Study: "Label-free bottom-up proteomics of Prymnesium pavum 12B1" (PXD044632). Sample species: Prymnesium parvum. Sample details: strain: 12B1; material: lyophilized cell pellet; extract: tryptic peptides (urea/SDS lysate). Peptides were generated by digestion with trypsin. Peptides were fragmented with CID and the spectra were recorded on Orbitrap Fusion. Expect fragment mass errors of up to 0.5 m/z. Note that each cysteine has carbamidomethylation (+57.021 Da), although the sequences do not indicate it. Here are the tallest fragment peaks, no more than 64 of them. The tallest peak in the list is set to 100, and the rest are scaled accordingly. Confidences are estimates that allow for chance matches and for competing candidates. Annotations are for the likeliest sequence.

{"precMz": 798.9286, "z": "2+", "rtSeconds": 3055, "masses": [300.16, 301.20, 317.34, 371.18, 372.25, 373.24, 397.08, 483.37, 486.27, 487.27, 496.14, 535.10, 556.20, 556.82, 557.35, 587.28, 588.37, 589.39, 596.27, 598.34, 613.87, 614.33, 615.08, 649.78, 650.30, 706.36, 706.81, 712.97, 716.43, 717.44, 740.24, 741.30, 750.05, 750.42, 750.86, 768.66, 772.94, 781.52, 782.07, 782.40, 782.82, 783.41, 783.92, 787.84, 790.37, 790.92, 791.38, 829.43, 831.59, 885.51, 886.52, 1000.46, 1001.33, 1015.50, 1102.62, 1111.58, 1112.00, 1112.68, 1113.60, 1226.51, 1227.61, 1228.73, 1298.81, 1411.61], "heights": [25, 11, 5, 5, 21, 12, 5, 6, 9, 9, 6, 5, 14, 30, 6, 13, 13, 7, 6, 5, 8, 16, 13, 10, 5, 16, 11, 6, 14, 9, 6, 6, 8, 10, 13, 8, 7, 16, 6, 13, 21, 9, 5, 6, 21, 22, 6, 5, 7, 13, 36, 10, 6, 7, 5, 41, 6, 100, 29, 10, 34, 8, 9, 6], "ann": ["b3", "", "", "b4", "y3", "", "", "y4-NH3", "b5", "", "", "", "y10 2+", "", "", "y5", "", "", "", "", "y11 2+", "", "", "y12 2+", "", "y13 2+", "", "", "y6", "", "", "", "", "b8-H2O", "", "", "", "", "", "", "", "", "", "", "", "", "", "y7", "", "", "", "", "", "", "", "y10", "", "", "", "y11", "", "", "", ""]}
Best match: SVLADPANLESKPQK (99%)
Precursor mass error: -5.8 ppm
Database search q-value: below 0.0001
From protein: Acetyl-CoA carboxylase (AB1Y20_000719, A0AB34K683)
Protein positions: 1882-1896
Taxon: Prymnesium parvum
Neutral mass: 1595.843 Da
Residues the ladder does not order: S1-V2, P6-N8, S11-K12, P13-K15